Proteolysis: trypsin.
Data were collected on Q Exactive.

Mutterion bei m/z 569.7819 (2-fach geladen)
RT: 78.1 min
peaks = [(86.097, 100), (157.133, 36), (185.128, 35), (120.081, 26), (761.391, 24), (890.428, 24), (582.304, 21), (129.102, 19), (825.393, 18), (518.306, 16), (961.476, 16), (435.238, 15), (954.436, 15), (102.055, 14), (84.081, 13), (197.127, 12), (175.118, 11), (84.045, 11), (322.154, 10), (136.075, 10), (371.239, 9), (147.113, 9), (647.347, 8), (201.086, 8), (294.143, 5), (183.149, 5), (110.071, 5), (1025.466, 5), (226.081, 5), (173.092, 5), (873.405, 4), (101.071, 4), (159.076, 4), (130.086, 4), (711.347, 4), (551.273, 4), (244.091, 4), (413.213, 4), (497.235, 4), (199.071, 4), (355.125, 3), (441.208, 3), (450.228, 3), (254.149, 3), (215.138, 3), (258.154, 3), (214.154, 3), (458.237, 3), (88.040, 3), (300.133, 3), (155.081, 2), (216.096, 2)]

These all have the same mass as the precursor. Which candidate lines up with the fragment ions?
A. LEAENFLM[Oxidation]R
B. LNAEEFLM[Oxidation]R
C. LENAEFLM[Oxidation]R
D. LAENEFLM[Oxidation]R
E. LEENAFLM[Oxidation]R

D fits best.

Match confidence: 99%
Peak identities:
175.118	y1
322.154	y2
435.238	y3
582.304	y4
711.347	y5
825.393	y6
954.436	y7
1025.466	y8
185.128	b2
258.154	y2-CH4SO
371.239	y3-CH4SO
518.306	y4-CH4SO
647.347	y5-CH4SO
761.391	y6-CH4SO
890.428	y7-CH4SO
961.476	y8-CH4SO
157.133	a2
173.092	internal-AE-CO
201.086	internal-AE
216.096	internal-EN-CO
226.081	internal-EN-H2O
244.091	internal-EN
84.045	Imm-E-H2O
86.097	Imm-L/I
102.055	Imm-E
120.081	Imm-F